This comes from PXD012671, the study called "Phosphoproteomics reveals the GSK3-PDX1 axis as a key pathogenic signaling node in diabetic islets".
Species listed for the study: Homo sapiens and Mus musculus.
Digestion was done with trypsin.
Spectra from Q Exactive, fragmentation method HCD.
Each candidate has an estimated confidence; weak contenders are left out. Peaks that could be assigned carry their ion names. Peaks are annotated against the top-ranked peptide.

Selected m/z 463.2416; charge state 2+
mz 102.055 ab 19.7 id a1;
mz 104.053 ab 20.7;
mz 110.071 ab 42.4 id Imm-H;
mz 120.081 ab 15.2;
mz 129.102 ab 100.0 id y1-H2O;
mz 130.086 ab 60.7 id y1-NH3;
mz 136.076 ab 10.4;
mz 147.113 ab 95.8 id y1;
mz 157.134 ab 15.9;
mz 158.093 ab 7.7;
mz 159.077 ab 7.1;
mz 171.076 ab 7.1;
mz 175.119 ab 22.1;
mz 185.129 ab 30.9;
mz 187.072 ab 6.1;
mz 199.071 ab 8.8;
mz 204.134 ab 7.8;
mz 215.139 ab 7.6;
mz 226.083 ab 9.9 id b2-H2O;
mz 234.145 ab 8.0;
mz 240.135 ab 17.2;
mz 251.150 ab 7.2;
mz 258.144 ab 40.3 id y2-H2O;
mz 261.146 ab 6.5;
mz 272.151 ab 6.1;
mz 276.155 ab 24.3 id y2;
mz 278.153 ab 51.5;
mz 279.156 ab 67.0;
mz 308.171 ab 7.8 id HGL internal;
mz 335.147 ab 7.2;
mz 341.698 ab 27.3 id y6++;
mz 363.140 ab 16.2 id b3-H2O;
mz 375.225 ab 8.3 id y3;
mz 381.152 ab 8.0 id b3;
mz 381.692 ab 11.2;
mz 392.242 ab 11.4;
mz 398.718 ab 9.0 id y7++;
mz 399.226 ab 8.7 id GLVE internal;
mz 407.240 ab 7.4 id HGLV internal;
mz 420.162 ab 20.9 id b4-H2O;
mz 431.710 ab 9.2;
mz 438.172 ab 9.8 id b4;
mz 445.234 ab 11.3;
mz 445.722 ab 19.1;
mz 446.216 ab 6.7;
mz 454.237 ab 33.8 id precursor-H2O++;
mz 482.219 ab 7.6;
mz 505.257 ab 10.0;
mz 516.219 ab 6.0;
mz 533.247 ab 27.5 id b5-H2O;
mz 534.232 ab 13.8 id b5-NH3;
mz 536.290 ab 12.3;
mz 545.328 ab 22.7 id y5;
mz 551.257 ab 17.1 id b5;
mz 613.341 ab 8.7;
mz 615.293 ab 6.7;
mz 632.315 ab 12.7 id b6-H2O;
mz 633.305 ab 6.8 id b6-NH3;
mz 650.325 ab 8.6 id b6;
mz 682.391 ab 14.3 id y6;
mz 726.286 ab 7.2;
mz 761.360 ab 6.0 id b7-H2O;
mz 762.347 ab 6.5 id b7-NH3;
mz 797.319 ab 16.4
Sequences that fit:
1) ENHGLVEK - 99%
Chemical formula: C39H64N12O14 | Backbone bonds with an ion: 7 of 7 | Measured neutral mass: 924.469 Da | Order taken from the database: none